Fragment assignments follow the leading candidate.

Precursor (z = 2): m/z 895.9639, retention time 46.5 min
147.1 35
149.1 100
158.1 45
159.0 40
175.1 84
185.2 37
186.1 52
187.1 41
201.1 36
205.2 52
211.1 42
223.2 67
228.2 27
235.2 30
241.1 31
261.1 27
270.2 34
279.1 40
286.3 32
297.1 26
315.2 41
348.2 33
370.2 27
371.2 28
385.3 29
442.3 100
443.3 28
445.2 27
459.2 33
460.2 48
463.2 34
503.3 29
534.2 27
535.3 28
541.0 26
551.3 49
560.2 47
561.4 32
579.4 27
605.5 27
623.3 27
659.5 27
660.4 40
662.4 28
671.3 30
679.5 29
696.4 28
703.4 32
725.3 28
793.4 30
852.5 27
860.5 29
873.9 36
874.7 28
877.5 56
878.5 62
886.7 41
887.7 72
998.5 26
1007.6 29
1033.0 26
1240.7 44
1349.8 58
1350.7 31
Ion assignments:
* 175.1 = y1 +R
* 551.3 = y4 +FTQ
* 793.4 = y6 +LE
* 1007.6 = y8 +TL
* 1349.8 = y11 +NNN
* 860.5 = y14++ +RVD
* 228.2 = b2 +AR
* 442.3 = b4 +VD
* 998.5 = b9
* 1240.7 = b11 +LE
* 662.4 = y5-H2O
* 211.1 = b2-NH3
* 886.7 = precursor-H2O++
* 443.3 = b4 iso1
* 1350.7 = y11 iso1
Proposed peptide: ARVDNNNTLLEFTQR
Assignment confidence: confident, 99%
Error: +3.4 ppm
Explained intensity: 26%
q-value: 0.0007
From protein: Isocitrate dehydrogenase [NADP] (Tb11.03.0230, Q387G0)
Position in protein: 343-357

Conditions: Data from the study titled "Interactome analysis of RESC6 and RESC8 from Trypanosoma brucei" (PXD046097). organism=Trypanosoma brucei. Biotin labelling (100 µM, 20 min), mitochondrial isolation, streptavidin bead pulldown, SDS-aided on-bead precipitation and trypsin digestion; nano-LC on a 65 cm CSH C18 column, Orbitrap Fusion Lumos, DDA with HCD and ion trap MS2. Sample details: strain: procyclic form 29-13; material: mitochondrial extract; extract: streptavidin pulldown of biotinylated proteins; genotype: parental (no TurboID). The sample was digested using trypsin. The measurements used Orbitrap Fusion Lumos as the mass spectrometer and HCD for fragmentation. Fragment tolerance: 0.5 m/z.